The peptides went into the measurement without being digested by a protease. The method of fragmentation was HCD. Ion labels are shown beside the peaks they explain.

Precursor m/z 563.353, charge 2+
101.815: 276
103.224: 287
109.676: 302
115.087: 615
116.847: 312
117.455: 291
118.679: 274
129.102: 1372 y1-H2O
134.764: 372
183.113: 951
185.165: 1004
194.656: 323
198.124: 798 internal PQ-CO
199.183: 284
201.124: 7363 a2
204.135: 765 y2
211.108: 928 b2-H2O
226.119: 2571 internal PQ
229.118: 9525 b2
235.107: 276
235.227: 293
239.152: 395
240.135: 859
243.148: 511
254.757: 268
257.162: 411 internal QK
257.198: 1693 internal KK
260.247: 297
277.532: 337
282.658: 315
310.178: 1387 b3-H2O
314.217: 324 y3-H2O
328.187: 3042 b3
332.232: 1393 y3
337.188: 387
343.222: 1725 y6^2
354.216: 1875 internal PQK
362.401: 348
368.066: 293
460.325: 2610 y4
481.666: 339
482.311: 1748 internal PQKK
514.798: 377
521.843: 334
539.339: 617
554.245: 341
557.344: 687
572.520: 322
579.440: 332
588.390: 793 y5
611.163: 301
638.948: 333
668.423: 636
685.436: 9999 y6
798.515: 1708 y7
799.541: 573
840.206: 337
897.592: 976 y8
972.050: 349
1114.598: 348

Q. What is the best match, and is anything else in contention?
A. EVVIPQKKGK, 99%

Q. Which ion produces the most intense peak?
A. The peak at m/z 685.436 is the ion y6, which here means the last 6 residues (PQKKGK), charge 1+.

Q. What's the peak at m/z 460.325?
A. m/z 460.325 corresponds to y4, i.e. the last 4 residues (KKGK), charge 1+.

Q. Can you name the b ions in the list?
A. b2 and b3.